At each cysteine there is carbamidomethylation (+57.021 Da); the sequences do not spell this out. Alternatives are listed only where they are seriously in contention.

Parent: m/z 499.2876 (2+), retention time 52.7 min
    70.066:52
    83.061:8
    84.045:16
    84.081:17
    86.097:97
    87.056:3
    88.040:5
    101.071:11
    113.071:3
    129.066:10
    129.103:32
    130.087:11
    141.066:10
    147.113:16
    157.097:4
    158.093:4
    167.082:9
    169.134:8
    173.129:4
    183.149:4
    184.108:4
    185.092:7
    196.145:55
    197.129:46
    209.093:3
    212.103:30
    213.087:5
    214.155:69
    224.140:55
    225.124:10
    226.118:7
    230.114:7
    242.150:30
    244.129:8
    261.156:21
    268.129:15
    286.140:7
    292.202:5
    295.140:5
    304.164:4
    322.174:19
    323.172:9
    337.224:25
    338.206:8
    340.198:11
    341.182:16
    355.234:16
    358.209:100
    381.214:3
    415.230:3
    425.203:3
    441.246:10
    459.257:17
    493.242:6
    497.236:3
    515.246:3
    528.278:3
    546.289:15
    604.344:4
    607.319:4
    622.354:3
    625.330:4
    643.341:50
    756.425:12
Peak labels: 70.07: imm. P, 84.05: imm. Q-NH3, 84.08: imm. K-NH3, 86.10: imm. L/I, 87.06: imm. N, 101.07: a1, 129.10: y1-H2O, 130.09: y1-NH3, 147.11: y1, 157.10: int(PS-CO), 167.08: int(PS-H2O), 184.11: int(PN-CO), 185.09: int(PS), 212.10: int(PN), 214.16: a2, 224.14: b2-H2O, 225.12: b2-NH3, 242.15: b2, 244.13: y2-NH3, 261.16: y2, 268.13: int(PST-H2O), 286.14: int(PST), 322.17: y6++, 337.22: b3-H2O, 338.21: b3-NH3, 340.20: y3-H2O, 341.18: y3-NH3, 355.23: b3, 358.21: y3, 441.25: y4-H2O, 459.26: y4, 497.24: int(PSTPN), 528.28: y5-H2O, 546.29: y5, 622.35: b6-H2O, 625.33: y6-H2O, 643.34: y6, 756.43: y7
Best match: QLLPSTPNK
How sure: near certain
Lower-ranked matches: none in contention
Calculated mass: 996.5604 Da | Intensity explained: 79% | Bond coverage: 7 of 8 | Protein: Probable quinol oxidase subunit 2 (qoxA, Q99V36) | Order not shown by the fragments: Q1-L2

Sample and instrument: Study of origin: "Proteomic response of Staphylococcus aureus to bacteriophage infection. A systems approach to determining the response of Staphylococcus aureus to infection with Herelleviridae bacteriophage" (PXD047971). Taxonomy: Staphylococcus aureus. Recorded for this sample: strain: SA191REV (sequence type 239); material: cells; medium: LB. Proteins were cut into peptides with trypsin. Spectra were acquired on Q Exactive HF.